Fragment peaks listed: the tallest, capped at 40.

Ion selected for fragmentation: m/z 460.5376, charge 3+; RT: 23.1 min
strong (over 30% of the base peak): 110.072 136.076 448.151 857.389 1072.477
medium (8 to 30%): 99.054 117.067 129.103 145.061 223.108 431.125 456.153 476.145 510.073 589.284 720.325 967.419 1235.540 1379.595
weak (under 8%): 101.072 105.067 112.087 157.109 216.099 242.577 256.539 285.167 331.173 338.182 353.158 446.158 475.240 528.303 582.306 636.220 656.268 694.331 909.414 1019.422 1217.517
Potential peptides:
* GSYSQHMNHRY	0.99
Modifications: none | Chemical formula: C58H82N20O18S | Error: +5.3 ppm | Share of listed intensity explained: 55% | Bond coverage: 7 of 10 | Precursor neutral mass: 1378.591 Da | Order taken from the database: G1-S2, S4-Q5, R10-Y11
Ion assignments:
101.072,immonium Q
110.072,immonium H
112.087,immonium R-NH3
117.067,a2
136.076,immonium Y
145.061,b2
216.099,internal-SQ
338.182,y2
353.158,internal-SQH
475.240,y3
589.284,y4
720.325,y5
857.389,y6
1072.477,y8
1217.517,y9-H2O
1235.540,y9
1379.595,prec

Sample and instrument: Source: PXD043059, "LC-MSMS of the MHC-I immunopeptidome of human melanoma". Taxon: Homo sapiens. Conditions of this sample: extract: MHC class I immunoprecipitated peptides. No protease step here; the peptides were measured undigested. Instrument | orbitrap.